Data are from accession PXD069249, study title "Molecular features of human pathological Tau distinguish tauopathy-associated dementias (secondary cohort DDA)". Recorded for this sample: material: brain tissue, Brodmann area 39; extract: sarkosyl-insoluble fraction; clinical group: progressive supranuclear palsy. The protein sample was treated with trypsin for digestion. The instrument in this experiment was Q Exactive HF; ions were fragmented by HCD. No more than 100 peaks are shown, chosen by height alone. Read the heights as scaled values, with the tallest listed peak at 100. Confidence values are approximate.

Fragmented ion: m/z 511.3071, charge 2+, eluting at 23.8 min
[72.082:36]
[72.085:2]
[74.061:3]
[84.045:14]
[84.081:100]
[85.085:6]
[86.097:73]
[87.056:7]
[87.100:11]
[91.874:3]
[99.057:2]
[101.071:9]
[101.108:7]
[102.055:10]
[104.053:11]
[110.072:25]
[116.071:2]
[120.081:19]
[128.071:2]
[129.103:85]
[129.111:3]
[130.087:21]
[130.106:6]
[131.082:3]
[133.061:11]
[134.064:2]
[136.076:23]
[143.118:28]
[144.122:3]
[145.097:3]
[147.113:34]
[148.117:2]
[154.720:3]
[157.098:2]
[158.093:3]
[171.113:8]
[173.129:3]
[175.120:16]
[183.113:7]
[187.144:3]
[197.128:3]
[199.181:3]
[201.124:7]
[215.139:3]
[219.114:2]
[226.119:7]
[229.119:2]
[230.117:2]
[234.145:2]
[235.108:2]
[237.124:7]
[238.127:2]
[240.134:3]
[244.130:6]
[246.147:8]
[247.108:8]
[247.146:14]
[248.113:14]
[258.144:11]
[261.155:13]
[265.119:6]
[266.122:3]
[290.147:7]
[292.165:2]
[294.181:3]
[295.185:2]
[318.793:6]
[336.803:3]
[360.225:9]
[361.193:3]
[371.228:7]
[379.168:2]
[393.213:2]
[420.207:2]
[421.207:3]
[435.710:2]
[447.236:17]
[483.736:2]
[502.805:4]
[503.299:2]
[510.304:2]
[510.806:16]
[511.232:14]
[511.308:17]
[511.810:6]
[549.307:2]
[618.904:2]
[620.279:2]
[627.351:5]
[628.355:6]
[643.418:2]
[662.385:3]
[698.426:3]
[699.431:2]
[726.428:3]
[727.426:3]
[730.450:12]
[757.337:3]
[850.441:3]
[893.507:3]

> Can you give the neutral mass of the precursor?
The m/z less the proton mass (1.00728), all multiplied by 2, is 1020.600 Da.

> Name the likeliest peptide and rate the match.
KYSGLIVNK
Match confidence: 0.99

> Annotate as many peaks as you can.
72.082 imm V, 84.081 imm K-NH3, 85.085 imm K-NH3 isotope, 86.097 imm L/I, 87.056 imm N, 87.100 imm L/I isotope, 101.108 a(1)+, 129.103 y(1)-H2O+, 130.087 y(1)-NH3+, 130.106 y(1)-H2O+ isotope, 136.076 imm Y, 147.113 y(1)+, 148.117 y(1)+ isotope, 240.134 int. SGL-H2O, 244.130 y(2)-NH3+, 258.144 int. SGL, 261.155 y(2)+, 292.165 b(2)+, 360.225 y(3)+, 361.193 b(3)-H2O+, 371.228 int. SGLI, 421.207 int. YSGL, 511.308 parent++, 511.810 parent++ isotope, 549.307 b(5)+, 643.418 y(6)+, 662.385 b(6)+, 730.450 y(7)+, 893.507 y(8)+

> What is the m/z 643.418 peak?
What appears at m/z 643.418 is y(6)+, namely the last 6 residues (GLIVNK), charge 1+.

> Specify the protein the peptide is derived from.
Dipeptidyl peptidase 9 (DPP9, Q86TI2), residues 43 to 51.